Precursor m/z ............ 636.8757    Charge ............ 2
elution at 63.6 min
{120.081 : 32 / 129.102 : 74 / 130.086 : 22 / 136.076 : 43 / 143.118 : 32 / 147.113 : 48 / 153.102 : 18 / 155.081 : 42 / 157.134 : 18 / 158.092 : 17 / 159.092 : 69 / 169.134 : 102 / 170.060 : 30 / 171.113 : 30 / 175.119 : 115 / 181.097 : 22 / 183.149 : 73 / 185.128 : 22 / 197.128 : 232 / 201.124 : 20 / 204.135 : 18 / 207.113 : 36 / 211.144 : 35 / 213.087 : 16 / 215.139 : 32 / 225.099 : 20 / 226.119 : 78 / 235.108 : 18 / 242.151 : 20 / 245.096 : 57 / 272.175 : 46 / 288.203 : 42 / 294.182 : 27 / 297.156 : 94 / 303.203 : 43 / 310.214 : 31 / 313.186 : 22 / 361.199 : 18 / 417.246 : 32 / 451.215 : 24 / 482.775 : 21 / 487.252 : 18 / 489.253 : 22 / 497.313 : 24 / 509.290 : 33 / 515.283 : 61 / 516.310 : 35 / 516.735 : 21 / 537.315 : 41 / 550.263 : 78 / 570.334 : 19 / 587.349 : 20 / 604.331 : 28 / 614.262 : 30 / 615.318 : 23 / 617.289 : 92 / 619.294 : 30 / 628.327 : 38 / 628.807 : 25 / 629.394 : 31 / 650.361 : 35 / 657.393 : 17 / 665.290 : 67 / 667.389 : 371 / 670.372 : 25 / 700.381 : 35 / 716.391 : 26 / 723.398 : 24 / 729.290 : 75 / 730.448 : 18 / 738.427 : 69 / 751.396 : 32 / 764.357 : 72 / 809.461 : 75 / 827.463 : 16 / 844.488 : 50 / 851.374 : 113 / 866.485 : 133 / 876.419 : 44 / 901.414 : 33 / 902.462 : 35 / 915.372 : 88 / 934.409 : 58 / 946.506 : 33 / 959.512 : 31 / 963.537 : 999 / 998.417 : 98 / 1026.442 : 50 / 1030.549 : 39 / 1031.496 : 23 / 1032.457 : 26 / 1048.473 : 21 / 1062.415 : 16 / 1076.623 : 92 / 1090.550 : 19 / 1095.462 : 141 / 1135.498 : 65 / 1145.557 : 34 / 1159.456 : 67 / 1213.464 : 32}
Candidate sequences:
1) VPIPGAAPGPGIAR, 99%
Molecular formula: C58H97N17O15 | Calculated monoisotopic mass: 1271.7350 Da | Mass error: +1.4 ppm | Backbone bonds with an ion: 8 of 13 | Observed mass: 1271.737 Da | Residues whose order the peaks leave open: V1-P2, G9-A13
Ion assignments:
143.118  int(GI-CO)
155.081  int(PG)
157.134  int(IA-CO)
158.092  y1-NH3
169.134  a2
171.113  int(GI)
175.119  y1
183.149  int(PI-CO)
185.128  int(IA)
197.128  b2
211.144  int(PI)
226.119  int(PGA)
242.151  int(GIA)
297.156  int(PGAA)
310.214  b3
361.199  y8-NH3++
570.334  y6
650.361  y7-NH3
667.389  y7
738.427  y8
809.461  y9
866.485  y10
946.506  y11-NH3
963.537  y11
1076.623  y12
Likely interfering peptide: QDADNTLVELR, 2+, precursor 637.32. Ions: y2 288.203, y3 417.246, y5 629.394, y6 730.448, y7 844.488, y8 959.512, y9 1030.549

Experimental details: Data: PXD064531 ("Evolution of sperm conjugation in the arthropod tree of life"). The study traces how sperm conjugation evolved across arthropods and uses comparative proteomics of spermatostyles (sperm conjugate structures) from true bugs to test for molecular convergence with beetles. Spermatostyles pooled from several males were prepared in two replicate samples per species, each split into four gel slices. Recorded for this sample: organism: Cuerna striata; material: spermatostyles (pooled from several males); extract: SDS-PAGE gel slice, in-gel tryptic digest; fraction: gel slice 3. The peptides result from digestion with trypsin. The data come from Orbitrap Fusion Lumos.